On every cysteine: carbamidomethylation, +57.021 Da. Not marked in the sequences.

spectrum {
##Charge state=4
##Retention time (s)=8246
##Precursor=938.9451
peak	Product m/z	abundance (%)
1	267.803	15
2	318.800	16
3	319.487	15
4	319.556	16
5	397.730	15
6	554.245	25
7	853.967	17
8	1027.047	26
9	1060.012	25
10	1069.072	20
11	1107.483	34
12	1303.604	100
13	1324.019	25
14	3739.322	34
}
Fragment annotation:
mz,ion
1107.483,y9+
554.245,y9++
1303.604,y11+ +PV
Putative peptide: NSNENLLPGYLKPETMVMMWTPVPNTEMSWDK
Estimated confidence: 60%
Measured neutral mass: 3751.751 Da

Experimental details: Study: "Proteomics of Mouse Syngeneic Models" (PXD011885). The sample material stems from Mus musculus. The sample: strain: RENCA; tumor type: renal cancer; extract: membrane-enriched fraction. Cleaved with trypsin. Data were collected with HCD fragmentation on Q Exactive.